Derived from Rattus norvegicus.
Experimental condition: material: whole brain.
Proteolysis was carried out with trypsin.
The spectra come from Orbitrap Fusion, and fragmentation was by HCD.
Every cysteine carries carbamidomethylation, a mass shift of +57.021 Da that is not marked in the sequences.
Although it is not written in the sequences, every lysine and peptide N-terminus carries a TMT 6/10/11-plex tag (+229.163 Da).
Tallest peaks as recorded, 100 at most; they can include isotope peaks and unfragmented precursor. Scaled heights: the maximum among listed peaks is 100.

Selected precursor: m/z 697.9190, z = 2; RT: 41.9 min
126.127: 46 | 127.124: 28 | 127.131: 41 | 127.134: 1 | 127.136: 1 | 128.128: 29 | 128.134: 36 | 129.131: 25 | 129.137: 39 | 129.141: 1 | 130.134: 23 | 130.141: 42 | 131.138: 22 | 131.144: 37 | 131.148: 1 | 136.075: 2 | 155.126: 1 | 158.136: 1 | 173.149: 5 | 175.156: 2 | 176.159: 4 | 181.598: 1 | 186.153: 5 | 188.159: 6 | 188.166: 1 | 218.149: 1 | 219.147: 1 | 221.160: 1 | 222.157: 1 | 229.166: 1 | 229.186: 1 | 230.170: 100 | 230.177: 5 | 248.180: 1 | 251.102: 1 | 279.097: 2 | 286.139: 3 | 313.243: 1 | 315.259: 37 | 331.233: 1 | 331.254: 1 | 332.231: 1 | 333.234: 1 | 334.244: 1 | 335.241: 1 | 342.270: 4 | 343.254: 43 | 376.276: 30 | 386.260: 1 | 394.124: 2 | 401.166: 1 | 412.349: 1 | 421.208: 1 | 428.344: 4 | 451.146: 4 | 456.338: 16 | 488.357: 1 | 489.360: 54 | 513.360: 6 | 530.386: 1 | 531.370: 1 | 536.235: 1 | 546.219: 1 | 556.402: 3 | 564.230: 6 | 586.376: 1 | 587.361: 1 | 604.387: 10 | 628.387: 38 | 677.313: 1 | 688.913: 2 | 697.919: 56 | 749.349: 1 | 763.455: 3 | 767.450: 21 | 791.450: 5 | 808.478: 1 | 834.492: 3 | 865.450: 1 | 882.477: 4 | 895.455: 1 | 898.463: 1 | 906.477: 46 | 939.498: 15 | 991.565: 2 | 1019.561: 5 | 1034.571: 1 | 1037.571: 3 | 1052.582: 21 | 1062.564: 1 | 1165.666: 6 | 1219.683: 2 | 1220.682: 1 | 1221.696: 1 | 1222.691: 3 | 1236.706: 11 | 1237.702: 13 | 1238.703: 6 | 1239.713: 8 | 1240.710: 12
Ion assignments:
- y1 +K, 376.276
- y2 +I, 489.360
- y3 +D, 604.387
- y4 +Y, 767.450
- y5 +D, 882.477
- y6 +G, 939.498
- y7 +L, 1052.582
- b1 +I, 343.254
- b2 +L, 456.338
- b3 +G, 513.360
- b4 +D, 628.387
- b5 +Y, 791.450
- b6 +D, 906.477
- b7 +I, 1019.561
- y3-H2O, 586.376
- y3-NH3, 587.361
- y5-NH3, 865.450
- y7-H2O, 1034.571
- a1, 315.259
- a2, 428.344
- a5, 763.455
- a7, 991.565
- precursor-H2O²⁺, 688.913
- precursor²⁺, 697.919
- internal DY-CO, 251.102
- internal DY, 279.097
- internal LGD, 286.139
- internal DYD, 394.124
- internal GDYD, 451.146
- imm(Y), 136.075
- cleaved tag, 230.170
- tag reporter, 126.127
- tag reporter, 127.124
- tag reporter, 127.131
- tag reporter, 127.134
- tag reporter, 127.136
- tag reporter, 128.128
- tag reporter, 128.134
- tag reporter, 129.131
- tag reporter, 129.137
- tag reporter, 129.141
- tag reporter, 130.134
- tag reporter, 130.141
- tag reporter, 131.138
- tag reporter, 131.144
- tag reporter, 131.148
Proposed sequence: ILGDYDIK (prob. 99%)
Calculated mass: 1393.8223 Da | Cleavages seen: 7 of 7 | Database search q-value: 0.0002 | Organism: Rattus norvegicus | Observed mass: 1393.823 Da